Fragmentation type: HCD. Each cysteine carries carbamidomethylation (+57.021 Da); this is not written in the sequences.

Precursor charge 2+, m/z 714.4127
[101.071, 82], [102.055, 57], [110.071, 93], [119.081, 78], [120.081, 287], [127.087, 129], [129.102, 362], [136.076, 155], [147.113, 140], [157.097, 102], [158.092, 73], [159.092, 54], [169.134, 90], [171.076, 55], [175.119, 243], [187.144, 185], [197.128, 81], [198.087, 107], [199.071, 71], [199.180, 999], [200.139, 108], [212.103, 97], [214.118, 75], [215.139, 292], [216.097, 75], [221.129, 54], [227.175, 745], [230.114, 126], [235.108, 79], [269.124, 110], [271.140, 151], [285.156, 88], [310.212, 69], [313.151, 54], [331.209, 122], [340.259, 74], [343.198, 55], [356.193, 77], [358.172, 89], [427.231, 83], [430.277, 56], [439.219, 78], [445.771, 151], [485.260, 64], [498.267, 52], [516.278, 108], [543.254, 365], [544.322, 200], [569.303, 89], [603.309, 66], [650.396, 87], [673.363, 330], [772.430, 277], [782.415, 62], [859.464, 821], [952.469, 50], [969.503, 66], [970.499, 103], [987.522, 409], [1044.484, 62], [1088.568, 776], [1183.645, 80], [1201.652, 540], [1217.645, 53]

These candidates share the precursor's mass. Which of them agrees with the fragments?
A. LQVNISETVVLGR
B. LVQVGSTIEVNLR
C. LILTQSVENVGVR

Final answer: C, LILTQSVENVGVR. Matching the b and y ions to the spectrum gives 1 for A, 1 for B and 12 for C.

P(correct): 0.99
Assigned peaks: 175.119 y1 | 331.209 y3 | 430.277 y4 | 544.322 y5 | 673.363 y6 | 772.430 y7 | 859.464 y8 | 987.522 y9 | 1088.568 y10 | 1201.652 y11 | 227.175 b2 | 340.259 b3 | 158.092 y1-NH3 | 969.503 y9-H2O | 970.499 y9-NH3 | 485.260 y9-H2O²⁺ | 1183.645 y11-H2O | 199.180 a2 | 129.102 internal VG-CO | 157.097 internal VG | 187.144 internal LT-CO | 197.128 internal LT-H2O | 198.087 internal QS-H2O | 212.103 internal TQ-H2O | 214.118 internal NV | 215.139 internal LT | 216.097 internal QS | 230.114 internal TQ | 271.140 internal NVG | 343.198 internal LTQ | 101.071 immonium Q | 102.055 immonium E